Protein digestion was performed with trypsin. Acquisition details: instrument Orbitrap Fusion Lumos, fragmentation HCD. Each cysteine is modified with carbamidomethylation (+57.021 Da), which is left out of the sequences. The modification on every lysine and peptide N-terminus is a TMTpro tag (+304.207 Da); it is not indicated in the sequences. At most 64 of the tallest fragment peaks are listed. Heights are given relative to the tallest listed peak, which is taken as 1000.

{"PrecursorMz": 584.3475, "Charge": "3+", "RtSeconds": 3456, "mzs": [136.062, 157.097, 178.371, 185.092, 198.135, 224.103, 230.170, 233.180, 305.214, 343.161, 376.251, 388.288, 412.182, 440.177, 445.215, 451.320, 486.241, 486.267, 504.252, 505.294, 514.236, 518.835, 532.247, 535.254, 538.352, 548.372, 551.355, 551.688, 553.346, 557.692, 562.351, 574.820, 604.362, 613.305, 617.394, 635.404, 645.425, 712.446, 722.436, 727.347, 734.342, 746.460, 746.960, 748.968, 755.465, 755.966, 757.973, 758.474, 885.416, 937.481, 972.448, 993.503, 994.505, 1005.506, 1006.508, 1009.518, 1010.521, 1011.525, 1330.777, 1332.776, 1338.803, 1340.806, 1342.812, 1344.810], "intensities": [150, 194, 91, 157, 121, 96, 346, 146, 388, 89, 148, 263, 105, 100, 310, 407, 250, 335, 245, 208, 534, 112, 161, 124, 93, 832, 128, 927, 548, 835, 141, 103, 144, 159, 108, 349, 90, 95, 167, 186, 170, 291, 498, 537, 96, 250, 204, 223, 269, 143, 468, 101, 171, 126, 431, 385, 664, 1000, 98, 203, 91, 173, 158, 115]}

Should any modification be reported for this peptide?
Yes. What should be reported: phosphorylation on S5.

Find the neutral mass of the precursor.
Neutral mass = 3 × (m/z − 1.00728) = 1750.021 Da.

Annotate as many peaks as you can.
451.32 -> y1, 548.37 -> y2, 376.25 -> b1, 505.29 -> b2, 604.36 -> b3, 518.84 -> b4 2+, 617.39 -> y3-H3PO4, 553.35 -> b5-H3PO4 2+, 551.69 -> parent-H3PO4 3+, 305.21 -> cleaved tag

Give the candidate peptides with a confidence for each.
1) AEVKS[Phospho]PK	confident, 99%

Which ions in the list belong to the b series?
b1, b2, b3 and b4.

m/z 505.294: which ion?
m/z 505.294 is identified as b2, representing the first 2 residues (AE), charge 1+.

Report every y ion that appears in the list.
y1 and y2.